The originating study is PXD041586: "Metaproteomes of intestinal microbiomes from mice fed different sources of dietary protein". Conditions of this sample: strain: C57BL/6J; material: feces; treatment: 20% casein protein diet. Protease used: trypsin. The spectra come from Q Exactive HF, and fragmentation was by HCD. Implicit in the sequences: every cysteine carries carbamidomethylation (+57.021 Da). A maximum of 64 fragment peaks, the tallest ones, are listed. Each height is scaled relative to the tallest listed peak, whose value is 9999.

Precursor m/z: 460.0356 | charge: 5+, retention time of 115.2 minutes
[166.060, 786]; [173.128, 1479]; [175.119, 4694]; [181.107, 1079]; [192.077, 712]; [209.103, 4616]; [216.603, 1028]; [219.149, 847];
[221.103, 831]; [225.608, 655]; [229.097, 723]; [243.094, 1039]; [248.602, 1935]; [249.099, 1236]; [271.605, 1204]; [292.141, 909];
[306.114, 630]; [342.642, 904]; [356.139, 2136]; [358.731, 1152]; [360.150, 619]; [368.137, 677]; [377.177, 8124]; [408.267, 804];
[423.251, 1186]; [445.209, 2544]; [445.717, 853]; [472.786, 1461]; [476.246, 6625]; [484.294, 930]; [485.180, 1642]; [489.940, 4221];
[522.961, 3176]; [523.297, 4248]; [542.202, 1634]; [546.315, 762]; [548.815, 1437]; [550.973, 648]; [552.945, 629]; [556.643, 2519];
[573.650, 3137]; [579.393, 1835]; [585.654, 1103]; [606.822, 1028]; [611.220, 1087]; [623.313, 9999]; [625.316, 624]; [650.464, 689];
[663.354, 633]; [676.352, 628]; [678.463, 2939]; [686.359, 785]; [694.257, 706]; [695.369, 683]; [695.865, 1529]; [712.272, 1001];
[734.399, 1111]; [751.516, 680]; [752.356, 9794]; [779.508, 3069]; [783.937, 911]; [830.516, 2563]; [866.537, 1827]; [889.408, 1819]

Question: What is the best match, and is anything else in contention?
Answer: AHM[Oxidation]EGSTVVRPLLHEFVSDR (99%)

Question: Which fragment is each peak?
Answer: 175.12: y1 | 377.18: y3 | 476.25: y4 | 623.31: y5 | 752.36: y6 | 889.41: y7 | 445.21: y7 2+ | 606.82: y10 2+ | 734.40: y12 2+ | 489.94: y12 3+ | 783.94: y13 2+ | 522.96: y13 3+ | 556.64: y14 3+ | 585.65: y15 3+ | 209.10: b2 | 356.14: b3 | 485.18: b4 | 243.09: b4 2+ | 542.20: b5 | 271.61: b5 2+ | 360.15: y3-NH3 | 676.35: y11-NH3 2+ | 292.14: b3-CH4SO | 611.22: b6-H2O | 306.11: b6-H2O 2+ | 712.27: b7-H2O | 695.37: b13-H2O 2+ | 695.87: b13-NH3 2+ | 181.11: a2 | 523.30: y13 3+ M+1

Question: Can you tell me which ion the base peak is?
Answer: You are looking at y5 at m/z 623.313, which corresponds to the last 5 residues (FVSDR), charge 1+.

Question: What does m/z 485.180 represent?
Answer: Ion: b4. m/z: 485.180. Corresponds to the first 4 residues (AHME), charge 1+.